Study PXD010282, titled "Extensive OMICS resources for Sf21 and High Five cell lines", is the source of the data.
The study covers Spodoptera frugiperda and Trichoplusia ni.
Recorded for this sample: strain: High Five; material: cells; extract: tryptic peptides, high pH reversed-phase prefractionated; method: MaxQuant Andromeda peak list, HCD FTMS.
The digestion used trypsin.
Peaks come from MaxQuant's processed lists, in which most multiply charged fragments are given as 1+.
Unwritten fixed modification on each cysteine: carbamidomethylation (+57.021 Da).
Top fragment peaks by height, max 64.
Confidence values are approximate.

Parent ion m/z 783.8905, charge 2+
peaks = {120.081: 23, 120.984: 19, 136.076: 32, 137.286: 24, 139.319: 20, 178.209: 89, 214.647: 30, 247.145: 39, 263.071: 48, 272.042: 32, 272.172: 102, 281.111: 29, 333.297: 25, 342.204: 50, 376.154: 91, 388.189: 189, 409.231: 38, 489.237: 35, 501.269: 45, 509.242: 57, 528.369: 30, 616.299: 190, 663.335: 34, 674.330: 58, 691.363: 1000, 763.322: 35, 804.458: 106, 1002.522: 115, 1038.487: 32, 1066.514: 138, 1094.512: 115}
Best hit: [Gln->pyro-Glu]-QYLLDM[Oxidation]IPGQHPR
P(correct): 99%
Alternatives: none found
Elemental formula: C70H107N19O20S | Monoisotopic mass: 1565.7660 Da | Mass error: +0.3 ppm | Cleavages seen: 7 of 12 | Measured neutral mass: 1565.766 Da
Matched peaks:
  272.172 y2
  409.231 y3
  691.363 y6
  804.458 y7
  1066.514 y9
  388.189 b3
  501.269 b4
  616.299 b5
  763.322 b6
  674.330 y6-NH3
  263.071 DM[Oxidation] internal
  342.204 LLD internal
  376.154 LDM[Oxidation] internal
  489.237 LLDM[Oxidation] internal
  136.076 imm Y